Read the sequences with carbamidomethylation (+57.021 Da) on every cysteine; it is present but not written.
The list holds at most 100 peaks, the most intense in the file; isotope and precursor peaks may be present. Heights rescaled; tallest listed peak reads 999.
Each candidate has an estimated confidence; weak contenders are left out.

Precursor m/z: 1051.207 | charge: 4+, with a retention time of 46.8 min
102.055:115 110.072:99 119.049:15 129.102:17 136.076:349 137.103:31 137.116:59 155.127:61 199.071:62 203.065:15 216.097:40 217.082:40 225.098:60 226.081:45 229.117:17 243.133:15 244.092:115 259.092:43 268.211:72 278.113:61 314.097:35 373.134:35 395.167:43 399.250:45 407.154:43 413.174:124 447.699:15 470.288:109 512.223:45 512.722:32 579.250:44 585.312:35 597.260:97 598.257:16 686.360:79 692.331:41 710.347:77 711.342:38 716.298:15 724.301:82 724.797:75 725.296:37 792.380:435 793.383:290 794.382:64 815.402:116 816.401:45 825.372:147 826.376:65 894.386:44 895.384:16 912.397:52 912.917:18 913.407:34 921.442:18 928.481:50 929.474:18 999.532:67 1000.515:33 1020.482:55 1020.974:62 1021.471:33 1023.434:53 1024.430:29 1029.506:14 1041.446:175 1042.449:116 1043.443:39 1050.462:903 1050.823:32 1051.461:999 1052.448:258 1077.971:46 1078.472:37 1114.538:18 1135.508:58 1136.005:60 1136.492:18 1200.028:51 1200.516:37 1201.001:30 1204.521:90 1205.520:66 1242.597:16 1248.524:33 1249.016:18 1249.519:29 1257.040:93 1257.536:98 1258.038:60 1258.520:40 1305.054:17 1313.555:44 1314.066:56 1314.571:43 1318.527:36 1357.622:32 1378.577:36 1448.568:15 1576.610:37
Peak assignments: 155.127 y1; 268.211 y2; 399.250 y3; 470.288 y4; 585.312 y5; 686.360 y6; 815.402 y7; 928.481 y8; 999.532 y9; 1114.538 y10; 1242.597 y11; 1357.622 y12; 912.917 y16 2+; 1020.482 y18 2+; 1077.971 y19 2+; 1135.508 y20 2+; 1200.028 y21 2+; 1257.040 y22 2+; 1313.555 y23 2+; 225.098 b2; 413.174 b4; 597.260 b6; 710.347 b7; 825.372 b8; 912.397 b9; 1041.446 b10; 1204.521 b11; 1318.527 b12; 724.301 b13 2+; 1576.610 b14; 137.116 y1-H2O; 1248.524 y22-NH3 2+; 1305.054 y23-NH3 2+; 395.167 b4-H2O; 579.250 b6-H2O; 692.331 b7-H2O; 894.386 b9-H2O; 447.699 b9-H2O 2+; 1023.434 b10-H2O; 512.223 b10-H2O 2+; 199.071 internal-SE-H2O; 203.065 internal-DS; 216.097 internal-SQ; 217.082 internal-SE; 226.081 internal-NE-H2O; 229.117 internal-LD; 243.133 internal-EL; 244.092 internal-NE; 259.092 internal-EE; 278.113 internal-YN; 373.134 internal-NEE; 407.154 internal-EYN; 102.055 E immonium; 110.072 H immonium; 136.076 Y immonium; 512.722 b10-H2O 2+ iso1; 598.257 b6 iso1; 724.797 b13 2+ iso1; 725.296 b13 2+ iso2; 816.401 y7 iso1; 826.376 b8 iso1; 895.384 b9-H2O iso1; 913.407 b9 iso1; 1024.430 b10-H2O iso1; 1042.449 b10 iso1; 1043.443 b10 iso2; 1078.472 y19 2+ iso1; 1136.005 y20 2+ iso1; 1205.520 b11 iso1; 1249.016 y22-NH3 2+ iso1; 1249.519 y22-NH3 2+ iso2; 1257.536 y22 2+ iso1; 1258.038 y22 2+ iso2; 1314.066 y23 2+ iso1; 1314.571 y23 2+ iso2
Top candidate: HSTSPSLDSEYNEELNEDDSQSDEK[+8.0142]DQDAIETDAMIK[+8.0142]
Match probability: 99%
Formula: C157[13C]12H261N41[15N]4O77S
Matched intensity: 56%
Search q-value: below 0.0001
Neutral mass: 4200.799 Da
Residues the ladder does not order: H1-S2, T3-S4, P5-S6, S20-Q21, S22-K25

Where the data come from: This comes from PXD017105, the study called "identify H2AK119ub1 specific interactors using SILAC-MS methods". Organism(s): Homo sapiens. Recorded for this sample: strain: HEK293T; material: nuclear extract pull-down; extract: mononucleosome pull-down, in-gel digest; bait: H2AK119ub1 mononucleosome and unmodified H2A mononucleosome mixed. Proteolytic enzyme: trypsin. MS2 spectra: HCD, acquired on Q Exactive.